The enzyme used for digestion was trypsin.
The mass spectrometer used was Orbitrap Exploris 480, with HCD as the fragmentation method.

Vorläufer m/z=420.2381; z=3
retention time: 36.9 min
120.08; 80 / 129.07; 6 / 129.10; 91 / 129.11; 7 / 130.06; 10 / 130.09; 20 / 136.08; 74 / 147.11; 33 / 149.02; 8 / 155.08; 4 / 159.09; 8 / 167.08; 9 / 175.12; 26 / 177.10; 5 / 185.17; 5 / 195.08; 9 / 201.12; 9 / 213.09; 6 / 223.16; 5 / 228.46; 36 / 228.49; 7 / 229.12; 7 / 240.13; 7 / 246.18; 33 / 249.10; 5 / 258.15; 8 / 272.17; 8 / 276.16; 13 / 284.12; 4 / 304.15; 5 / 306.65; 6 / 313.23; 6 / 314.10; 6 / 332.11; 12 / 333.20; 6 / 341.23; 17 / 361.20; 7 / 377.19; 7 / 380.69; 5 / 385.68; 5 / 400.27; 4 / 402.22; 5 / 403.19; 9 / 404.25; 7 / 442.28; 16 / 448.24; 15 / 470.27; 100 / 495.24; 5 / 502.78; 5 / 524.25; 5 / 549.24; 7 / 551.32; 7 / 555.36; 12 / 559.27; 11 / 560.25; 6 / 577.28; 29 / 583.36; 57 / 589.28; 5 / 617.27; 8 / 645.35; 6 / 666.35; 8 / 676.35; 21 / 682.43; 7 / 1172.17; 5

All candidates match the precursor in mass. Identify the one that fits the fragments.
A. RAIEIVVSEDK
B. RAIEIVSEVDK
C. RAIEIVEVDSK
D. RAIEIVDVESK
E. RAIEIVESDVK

It is E, RAIEIVESDVK. Count the b and y ions that match: 7 for A, 8 for B, 8 for C, 7 for D and 10 for E.

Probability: 0.99
Fragment annotation:
ion	m/z
b4	470.27
y1-H2O	129.10
b5	583.36
y2	246.18
y1	147.11
y5	577.28
y6	676.35
y1-NH3	130.09
b3	341.23
a4	442.28
y4	448.24
a5	555.36
int. ESD	332.11
y5-H2O	559.27
y3	361.20
a1	129.11
b6	682.43
a3	313.23
b6-NH3^2+	333.20
int. ESD-H2O	314.10
y5-NH3	560.25